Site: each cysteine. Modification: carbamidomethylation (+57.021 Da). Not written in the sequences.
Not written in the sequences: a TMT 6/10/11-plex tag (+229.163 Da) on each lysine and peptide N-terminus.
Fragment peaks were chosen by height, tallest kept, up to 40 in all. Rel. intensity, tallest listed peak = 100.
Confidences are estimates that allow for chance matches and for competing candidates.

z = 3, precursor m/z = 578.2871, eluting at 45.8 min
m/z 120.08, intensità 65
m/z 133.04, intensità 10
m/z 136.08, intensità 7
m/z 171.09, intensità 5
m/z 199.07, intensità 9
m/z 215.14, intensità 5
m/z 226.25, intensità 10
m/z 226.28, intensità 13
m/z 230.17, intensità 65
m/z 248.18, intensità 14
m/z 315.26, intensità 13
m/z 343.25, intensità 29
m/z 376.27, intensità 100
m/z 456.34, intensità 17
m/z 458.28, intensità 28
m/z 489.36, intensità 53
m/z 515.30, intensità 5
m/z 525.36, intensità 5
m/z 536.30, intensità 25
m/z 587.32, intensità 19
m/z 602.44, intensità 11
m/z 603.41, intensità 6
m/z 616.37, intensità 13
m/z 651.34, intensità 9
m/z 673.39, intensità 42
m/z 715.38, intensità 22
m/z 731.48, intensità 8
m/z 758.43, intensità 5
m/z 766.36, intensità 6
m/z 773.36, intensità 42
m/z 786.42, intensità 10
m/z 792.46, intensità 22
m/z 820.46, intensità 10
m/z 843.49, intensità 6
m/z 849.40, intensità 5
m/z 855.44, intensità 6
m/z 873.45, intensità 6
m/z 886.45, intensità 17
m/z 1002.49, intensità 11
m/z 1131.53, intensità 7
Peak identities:
- y1, 376.27
- y2, 536.30
- y3, 651.34
- y4, 766.36
- b1, 343.25
- b2, 456.34
- b3, 616.37
- b4, 673.39
- b5, 820.46
- y5-64, 849.40
- a1, 315.26
- Imm-F, 120.08
- Imm-C(cam), 133.04
- cleaved tag, 230.17
Call: LICGFM(ox)DDCK
Posterior probability: 99%
Could also be: -
Mass error: -0.3 ppm
Backbone bonds with an ion: 9 of 9
Protein: Golgi apparatus protein 1 (GLG1, Q92896)
Neutral mass: 1731.839 Da
Stretches of unproven order: none

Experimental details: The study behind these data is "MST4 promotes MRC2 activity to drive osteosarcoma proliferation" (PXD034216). organism=Homo sapiens. Sample details: strain: SaOS-2; material: osteosarcoma cells; tmt mix: MST4 overexpression and empty vector control, three replicates each. Digestion of the proteins employed trypsin. Measured on Orbitrap Fusion (HCD).